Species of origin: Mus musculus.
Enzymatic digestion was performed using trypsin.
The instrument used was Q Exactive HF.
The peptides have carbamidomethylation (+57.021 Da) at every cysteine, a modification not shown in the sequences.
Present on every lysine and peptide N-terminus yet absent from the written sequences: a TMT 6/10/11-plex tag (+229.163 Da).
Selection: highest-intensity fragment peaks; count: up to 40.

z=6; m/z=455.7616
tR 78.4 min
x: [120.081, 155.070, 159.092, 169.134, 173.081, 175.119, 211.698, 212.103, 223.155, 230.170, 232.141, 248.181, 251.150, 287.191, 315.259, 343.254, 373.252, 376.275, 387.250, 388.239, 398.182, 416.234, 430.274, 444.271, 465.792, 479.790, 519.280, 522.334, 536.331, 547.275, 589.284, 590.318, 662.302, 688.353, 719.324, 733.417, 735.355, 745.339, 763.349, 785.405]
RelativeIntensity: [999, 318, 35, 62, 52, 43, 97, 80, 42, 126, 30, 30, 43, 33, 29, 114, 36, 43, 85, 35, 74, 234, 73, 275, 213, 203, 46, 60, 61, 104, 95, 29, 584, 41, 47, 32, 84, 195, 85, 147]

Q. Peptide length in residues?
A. 20 residues long.

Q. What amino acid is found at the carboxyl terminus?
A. Arginine [R].

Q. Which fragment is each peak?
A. 175.119 (y1) | 232.141 (y2) | 589.284 (y5) | 688.353 (y6) | 785.405 (y7) | 287.191 (b1) | 387.250 (b3^2) | 444.271 (b4^2) | 479.790 (b5^2) | 536.331 (b6^2) | 398.182 (internal-PNW) | 159.092 (immonium W) | 230.170 (cleaved tag)

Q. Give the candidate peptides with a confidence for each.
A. GKENALLPNWLHLPVGYHGR
Estimated probability: 0.99

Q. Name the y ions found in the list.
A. y1, y2, y5, y6 and y7.

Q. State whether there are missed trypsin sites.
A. 1 left uncut: after K2.